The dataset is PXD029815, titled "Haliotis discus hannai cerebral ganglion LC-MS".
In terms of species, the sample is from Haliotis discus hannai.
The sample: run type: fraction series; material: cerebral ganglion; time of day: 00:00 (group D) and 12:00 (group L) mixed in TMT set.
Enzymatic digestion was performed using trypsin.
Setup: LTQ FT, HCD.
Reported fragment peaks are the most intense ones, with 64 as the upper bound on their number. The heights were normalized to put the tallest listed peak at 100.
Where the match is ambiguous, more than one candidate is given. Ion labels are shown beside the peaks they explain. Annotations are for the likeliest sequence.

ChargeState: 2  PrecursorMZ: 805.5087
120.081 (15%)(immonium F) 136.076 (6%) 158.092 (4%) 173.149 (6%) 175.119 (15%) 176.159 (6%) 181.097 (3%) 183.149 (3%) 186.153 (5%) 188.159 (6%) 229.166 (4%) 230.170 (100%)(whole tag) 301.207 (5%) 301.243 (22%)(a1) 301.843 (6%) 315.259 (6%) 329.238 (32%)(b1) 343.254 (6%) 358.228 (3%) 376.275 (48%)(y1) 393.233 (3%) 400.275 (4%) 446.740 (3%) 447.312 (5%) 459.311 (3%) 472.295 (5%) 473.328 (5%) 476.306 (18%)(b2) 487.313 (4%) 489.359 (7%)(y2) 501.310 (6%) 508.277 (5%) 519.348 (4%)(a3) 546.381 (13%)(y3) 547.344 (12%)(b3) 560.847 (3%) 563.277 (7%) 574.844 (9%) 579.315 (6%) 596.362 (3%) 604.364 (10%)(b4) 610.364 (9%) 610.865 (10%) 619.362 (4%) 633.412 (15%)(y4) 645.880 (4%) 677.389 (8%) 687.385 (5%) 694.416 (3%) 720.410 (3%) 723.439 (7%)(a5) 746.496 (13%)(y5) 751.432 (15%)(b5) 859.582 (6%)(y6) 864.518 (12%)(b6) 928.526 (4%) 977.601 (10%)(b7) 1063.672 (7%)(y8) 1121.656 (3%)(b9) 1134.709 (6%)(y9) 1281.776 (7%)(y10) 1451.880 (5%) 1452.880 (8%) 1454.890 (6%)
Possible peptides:
1. (+229.16)-VFAGFLLSGIK(+229.16) | confident
Elemental formula: C73[13C]8H130N14[15N]2O17; Theoretical neutral mass: 1609.0009 Da; Error: +1.2 ppm; Bonds covered: 10 of 10; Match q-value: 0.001; Protein: Hemocyanin type 1 (A0A7R6RYX0); Protein positions: 1159-1169; Precursor neutral mass: 1609.003 Da; Order not fixed by the main ion series: none